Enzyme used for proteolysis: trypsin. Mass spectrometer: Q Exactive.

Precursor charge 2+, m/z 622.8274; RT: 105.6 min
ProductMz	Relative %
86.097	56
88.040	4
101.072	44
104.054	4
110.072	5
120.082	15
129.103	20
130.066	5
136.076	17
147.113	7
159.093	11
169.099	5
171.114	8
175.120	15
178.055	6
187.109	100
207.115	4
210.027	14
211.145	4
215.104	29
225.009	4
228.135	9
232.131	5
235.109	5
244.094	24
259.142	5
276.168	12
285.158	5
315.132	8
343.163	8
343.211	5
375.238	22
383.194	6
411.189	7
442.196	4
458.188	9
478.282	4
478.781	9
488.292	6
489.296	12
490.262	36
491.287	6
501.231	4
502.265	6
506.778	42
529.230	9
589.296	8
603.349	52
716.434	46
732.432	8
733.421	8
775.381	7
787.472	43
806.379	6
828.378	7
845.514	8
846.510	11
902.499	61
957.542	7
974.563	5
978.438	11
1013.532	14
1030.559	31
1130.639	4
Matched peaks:
- y1 +R, 175.120
- y2 +T, 276.168
- y3 +V, 375.238
- y4 +D, 490.262
- y5 +L, 603.349
- y6 +L, 716.434
- y7 +A, 787.472
- y8 +D, 902.499
- y9 +Q, 1030.559
- b2 +DV, 215.104
- b3 +Q, 343.163
- b4 +D, 458.188
- b5 +A, 529.230
- y2-NH3, 259.142
- y9-NH3, 1013.532
- y9-H2O²⁺, 506.778
- a1, 88.040
- a2, 187.109
- a5, 501.231
- VQ internal, 228.135
- QD internal, 244.094
- QDA internal, 315.132
- immonium L/I, 86.097
- immonium Q, 101.072
Plausible peptides:
#1 DVQDALLDVTR | 0.99
Chemical formula: C52H89N15O20 | Mass error: -0.5 ppm | Matched intensity: 69% | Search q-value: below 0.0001 | Observed mass: 1243.640 Da | Residues the ladder does not order: D1-V2